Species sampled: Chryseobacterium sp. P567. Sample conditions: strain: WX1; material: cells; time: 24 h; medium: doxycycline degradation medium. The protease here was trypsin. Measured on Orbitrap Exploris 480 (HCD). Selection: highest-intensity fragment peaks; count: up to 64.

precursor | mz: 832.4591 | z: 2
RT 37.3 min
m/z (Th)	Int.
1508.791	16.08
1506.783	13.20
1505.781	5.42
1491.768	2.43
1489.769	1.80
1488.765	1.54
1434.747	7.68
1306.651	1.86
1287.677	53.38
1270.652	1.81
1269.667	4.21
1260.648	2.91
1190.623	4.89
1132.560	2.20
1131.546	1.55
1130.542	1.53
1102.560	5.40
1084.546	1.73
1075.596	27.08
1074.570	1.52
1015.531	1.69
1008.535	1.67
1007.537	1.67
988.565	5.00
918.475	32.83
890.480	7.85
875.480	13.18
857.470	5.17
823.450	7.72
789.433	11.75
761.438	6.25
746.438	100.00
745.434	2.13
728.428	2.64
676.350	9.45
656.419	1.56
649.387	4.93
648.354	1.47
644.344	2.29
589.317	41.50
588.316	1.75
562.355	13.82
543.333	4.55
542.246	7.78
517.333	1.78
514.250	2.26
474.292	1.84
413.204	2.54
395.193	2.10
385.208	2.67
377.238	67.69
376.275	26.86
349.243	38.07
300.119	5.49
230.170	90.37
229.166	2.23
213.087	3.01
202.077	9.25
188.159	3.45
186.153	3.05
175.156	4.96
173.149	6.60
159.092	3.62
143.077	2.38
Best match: [TMT6plex]-FPDSLEPSWK[TMT6plex]
Confidence: 99%
Mods: a TMT 6/10/11-plex tag on the N-terminus and a TMT 6/10/11-plex tag on K10
Molecular formula: C73[13C]8H120N14[15N]2O21
Monoisotopic mass: 1662.9023 Da
Error: +0.8 ppm
Cleavages seen: 9 of 9
Neutral mass: 1662.904 Da
Order taken from the database: none
Fragment ions: 746.438 -> y4; 230.170 -> cleaved tag; 377.238 -> b1; 1287.677 -> y9; 589.317 -> b3; 349.243 -> a1; 918.475 -> b6; 1075.596 -> y7; 376.275 -> y1; 562.355 -> y2; 875.480 -> y5; 789.433 -> b5; 676.350 -> b4; 890.480 -> a6; 542.246 -> PDSLE internal; 823.450 -> parent-H2O^2; 761.438 -> a5; 300.119 -> PDS internal; 1102.560 -> b8; 857.470 -> y5-H2O; 988.565 -> y6; 649.387 -> y3; 1190.623 -> y8; 1269.667 -> y9-H2O; 159.092 -> imm W; 213.087 -> PD internal; 728.428 -> y4-H2O; 413.204 -> PDSL internal; 644.344 -> y9^2; 474.292 -> b2; 1084.546 -> b8-H2O; 1015.531 -> b7; 1074.570 -> a8; 648.354 -> a4